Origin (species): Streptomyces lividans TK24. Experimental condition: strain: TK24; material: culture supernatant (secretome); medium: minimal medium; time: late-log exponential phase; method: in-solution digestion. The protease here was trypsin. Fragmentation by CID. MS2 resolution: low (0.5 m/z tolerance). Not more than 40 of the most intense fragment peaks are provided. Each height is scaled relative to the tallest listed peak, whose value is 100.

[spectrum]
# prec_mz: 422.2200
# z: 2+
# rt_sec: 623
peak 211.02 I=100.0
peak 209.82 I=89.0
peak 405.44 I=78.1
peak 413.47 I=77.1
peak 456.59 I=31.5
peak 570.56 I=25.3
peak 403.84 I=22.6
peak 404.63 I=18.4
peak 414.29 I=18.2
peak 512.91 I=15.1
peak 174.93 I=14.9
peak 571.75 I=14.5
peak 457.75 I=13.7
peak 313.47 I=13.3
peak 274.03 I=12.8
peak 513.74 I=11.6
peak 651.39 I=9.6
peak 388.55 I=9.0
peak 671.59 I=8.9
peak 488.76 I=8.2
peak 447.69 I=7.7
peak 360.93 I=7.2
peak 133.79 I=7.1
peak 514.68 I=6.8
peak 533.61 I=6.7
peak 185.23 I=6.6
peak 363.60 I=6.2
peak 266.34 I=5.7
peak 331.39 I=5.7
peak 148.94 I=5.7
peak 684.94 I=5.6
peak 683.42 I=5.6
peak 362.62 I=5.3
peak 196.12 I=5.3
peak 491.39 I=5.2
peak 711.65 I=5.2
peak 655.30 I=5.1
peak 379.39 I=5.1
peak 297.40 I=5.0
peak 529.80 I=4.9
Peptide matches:
* GDTGGPALR | 98%
PTMs: none
Elemental formula: C34H58N12O13
Share of listed intensity explained: 25%
Backbone bonds with an ion: 4 of 8
Fragment ions: 413.47 (precursor-H2O++), 456.59 (y4+), 570.56 (y6+), 313.47 (b4-H2O+), 651.39 (b8-H2O+), 388.55 (b5+), 671.59 (y7+), 331.39 (b4+)